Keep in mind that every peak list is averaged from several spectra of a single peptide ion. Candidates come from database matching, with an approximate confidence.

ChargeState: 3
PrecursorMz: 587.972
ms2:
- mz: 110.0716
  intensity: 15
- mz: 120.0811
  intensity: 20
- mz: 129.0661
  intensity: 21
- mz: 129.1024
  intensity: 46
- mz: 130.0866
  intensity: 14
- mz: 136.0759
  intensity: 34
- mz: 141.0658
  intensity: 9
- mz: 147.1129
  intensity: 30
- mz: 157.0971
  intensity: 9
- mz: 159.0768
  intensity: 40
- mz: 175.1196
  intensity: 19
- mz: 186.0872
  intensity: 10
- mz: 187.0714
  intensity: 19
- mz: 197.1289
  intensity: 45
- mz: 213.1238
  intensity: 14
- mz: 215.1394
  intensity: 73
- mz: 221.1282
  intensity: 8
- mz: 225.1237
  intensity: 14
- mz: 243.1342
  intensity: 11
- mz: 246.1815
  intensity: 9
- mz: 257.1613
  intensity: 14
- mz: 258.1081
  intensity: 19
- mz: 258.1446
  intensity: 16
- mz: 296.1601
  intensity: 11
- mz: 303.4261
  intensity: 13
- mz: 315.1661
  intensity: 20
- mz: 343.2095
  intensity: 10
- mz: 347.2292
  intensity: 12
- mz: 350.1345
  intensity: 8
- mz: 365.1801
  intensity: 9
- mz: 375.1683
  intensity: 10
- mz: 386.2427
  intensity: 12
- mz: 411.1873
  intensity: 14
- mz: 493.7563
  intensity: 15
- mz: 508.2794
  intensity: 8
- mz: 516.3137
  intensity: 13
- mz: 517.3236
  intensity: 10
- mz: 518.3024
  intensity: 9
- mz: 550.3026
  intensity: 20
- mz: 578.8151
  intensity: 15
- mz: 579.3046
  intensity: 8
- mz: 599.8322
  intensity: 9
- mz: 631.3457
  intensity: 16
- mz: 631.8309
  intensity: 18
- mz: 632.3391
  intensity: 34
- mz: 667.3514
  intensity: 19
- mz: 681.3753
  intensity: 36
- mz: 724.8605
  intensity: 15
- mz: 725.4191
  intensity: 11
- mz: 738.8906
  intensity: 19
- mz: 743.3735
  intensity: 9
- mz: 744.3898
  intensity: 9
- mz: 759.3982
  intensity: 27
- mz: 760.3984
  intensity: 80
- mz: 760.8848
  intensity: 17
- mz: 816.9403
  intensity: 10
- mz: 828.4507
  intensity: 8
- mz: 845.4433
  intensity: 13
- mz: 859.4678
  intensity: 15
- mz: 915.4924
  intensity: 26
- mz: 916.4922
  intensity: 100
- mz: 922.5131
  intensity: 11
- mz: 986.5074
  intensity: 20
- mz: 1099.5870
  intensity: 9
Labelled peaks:
* 147.1129 = y1 +K
* 246.1815 = y2 +V
* 129.0661 = b2 +AG
* 186.0872 = b3 +G
* 129.1024 = y1-18
* 130.0866 = y1-17
* 136.0759 = immonium Y
Leading candidate: AGGVDPER(+0.98)GSYVDIVVK
Probability: 90%
Modifications: citrullination on R8
Elemental formula: C77H124N20O27
Cleavages seen: 4 of 16
Order not fixed by the main ion series: A1-G2, V4-V15

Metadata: The sample was taken from Escherichia coli. For these spectra the fragmentation method was HCD.